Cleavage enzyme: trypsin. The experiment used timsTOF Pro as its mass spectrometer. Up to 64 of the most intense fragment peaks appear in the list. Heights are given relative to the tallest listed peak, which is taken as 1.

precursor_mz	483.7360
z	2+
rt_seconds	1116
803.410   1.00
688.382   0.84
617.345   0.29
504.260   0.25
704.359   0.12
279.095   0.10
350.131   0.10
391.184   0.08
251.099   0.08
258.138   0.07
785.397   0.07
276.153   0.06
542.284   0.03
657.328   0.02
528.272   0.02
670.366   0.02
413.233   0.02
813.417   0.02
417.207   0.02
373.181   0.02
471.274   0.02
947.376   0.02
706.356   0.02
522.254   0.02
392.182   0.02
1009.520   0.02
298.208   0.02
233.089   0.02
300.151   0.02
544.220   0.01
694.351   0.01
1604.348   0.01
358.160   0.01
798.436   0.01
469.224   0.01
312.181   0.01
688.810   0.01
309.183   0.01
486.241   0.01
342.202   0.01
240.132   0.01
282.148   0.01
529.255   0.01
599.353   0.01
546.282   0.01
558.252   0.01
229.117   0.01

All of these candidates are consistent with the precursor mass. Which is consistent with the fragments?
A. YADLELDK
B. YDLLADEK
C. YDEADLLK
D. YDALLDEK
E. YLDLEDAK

D

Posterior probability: 99%
Fragment annotation: internal-LD at 229.117; a2 at 251.099; y2 at 276.153; b2 at 279.095; internal-ALL at 298.208; internal-DAL at 300.151; internal-LLD at 342.202; b3 at 350.131; internal-LDE at 358.160; y3 at 391.184; internal-DALL at 413.233; y4 at 504.260; y5 at 617.345; y6-H2O at 670.366; y6 at 688.382; y7-H2O at 785.397; y7 at 803.410